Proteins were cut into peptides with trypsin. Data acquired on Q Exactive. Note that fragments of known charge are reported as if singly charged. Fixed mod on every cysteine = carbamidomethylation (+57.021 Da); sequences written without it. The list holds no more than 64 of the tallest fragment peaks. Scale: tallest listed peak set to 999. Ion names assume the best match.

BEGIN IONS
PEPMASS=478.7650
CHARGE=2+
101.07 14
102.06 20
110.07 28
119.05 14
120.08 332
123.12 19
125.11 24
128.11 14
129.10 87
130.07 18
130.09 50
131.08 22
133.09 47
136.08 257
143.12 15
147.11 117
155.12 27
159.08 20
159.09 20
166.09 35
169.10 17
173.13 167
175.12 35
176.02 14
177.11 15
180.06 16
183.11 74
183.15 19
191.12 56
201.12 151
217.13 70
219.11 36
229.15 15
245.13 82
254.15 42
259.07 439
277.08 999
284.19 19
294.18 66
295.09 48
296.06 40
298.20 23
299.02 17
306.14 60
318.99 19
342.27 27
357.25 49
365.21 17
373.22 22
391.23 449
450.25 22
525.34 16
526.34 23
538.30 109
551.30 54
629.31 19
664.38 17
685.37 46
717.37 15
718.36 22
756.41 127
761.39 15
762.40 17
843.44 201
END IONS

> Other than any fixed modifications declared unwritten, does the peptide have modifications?
Modifications to report: none.

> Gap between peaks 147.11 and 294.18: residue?
The gap equals 147.07 and corresponds to phenylalanine (F), which has a residue mass of 147.07.

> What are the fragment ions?
y1 +K	147.11
y2 +F	294.18
y3 +P	391.23
y4 +F	538.30
y5 +F	685.37
y6 +A	756.41
y7 +S	843.44
b2 +LS	201.12
y1-H2O	129.10
y1-NH3	130.09
y3-H2O	373.22
b2-H2O	183.11
b3-H2O	254.15
a2	173.13
int(SAF)	306.14
F immonium	120.08

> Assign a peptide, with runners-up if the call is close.
LSAFFPFK
Match probability: 0.99
Other possibilities: none

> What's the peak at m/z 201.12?
Assignment for m/z 201.12: b2, i.e. the first 2 residues (LS), charge 1+.

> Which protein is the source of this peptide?
Nucleolar protein 56 (nop56, Q6DRE5), residues 48 to 55.

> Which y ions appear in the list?
y1, y2, y3, y4, y5, y6 and y7.

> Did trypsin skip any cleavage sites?
Zero missed sites.